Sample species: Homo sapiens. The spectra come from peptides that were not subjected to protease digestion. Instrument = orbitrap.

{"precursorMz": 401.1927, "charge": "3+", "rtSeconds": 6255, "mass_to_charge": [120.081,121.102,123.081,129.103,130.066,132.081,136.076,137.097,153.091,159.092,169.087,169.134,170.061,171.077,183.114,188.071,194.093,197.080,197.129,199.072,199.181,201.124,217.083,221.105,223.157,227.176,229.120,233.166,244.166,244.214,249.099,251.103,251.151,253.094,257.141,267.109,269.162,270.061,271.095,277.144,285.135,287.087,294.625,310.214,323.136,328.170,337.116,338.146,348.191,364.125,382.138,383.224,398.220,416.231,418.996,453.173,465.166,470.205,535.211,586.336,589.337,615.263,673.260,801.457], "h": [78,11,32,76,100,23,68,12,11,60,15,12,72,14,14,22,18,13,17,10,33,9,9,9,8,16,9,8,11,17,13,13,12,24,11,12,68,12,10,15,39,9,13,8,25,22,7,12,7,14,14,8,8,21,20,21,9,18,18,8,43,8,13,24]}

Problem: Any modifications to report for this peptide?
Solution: No modifications to list.

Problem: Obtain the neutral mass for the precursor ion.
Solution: 1200.556 Da, the result of (m/z minus 1.00728) times 3.

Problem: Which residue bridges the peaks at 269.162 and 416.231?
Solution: The interval measures 147.069 and matches phenylalanine (F), residue mass 147.068.

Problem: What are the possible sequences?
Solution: AEHDYGLFHL
Confidence: secure, 99%

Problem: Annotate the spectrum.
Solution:
m/z 269.162: y(2)
m/z 416.231: y(3)
m/z 586.336: y(5)
m/z 338.146: b(3)
m/z 453.173: b(4)
m/z 673.260: b(6)
m/z 251.151: y(2)-H2O
m/z 398.220: y(3)-H2O
m/z 364.125: EHD-H2O internal
m/z 382.138: EHD internal
m/z 120.081: immonium F
m/z 136.076: immonium Y

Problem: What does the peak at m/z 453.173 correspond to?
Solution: The peak at m/z 453.173 is the ion b(4), which here means the first 4 residues (AEHD), charge 1+.

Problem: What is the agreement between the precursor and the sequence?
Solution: With a calculated m/z of 401.1927, the error comes to -0.1 ppm.